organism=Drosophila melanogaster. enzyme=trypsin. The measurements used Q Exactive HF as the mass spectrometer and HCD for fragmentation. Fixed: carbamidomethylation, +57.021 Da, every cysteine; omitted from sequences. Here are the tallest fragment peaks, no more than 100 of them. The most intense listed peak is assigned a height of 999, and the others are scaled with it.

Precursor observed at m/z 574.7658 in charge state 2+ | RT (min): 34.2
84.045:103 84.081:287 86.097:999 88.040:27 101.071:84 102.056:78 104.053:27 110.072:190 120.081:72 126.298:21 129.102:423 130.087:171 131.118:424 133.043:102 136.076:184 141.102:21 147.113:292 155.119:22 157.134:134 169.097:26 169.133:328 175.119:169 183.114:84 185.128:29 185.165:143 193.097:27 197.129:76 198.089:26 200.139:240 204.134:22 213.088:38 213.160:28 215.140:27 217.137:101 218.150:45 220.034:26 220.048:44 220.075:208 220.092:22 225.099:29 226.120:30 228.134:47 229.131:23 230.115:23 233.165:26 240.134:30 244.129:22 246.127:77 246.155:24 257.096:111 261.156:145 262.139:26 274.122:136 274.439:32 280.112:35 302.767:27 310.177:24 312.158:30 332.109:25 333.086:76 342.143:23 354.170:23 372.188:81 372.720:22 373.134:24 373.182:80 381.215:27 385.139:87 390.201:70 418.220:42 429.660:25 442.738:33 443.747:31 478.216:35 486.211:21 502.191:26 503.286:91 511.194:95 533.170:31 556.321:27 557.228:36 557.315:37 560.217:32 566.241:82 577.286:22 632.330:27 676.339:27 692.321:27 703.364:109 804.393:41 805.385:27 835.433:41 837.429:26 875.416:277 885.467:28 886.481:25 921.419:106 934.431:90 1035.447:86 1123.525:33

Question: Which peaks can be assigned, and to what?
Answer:
84.045  Imm-E-H2O
84.081  Imm-K-NH3
86.097  Imm-L/I
88.040  Imm-D
102.056  Imm-E
129.102  y1-H2O
130.087  y1-NH3
133.043  Imm-C(cam)
147.113  y1
244.129  y2-NH3
246.127  a2
261.156  y2
274.122  b2
333.086  CGD internal
372.188  y3-H2O
390.201  y3
503.286  y4
632.330  y5
703.364  y6
875.416  y8
1035.447  y9

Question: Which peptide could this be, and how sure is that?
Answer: LCGDAELENK (prob. 0.99)

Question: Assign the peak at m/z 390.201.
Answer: m/z 390.201 represents y3, namely the last 3 residues (ENK), charge 1+.

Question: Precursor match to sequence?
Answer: m/z (calc) = 574.7662; error = -0.8 ppm.

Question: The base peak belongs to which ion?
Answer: m/z 86.097 is due to Imm-L/I, that is, the immonium ion of leucine or isoleucine.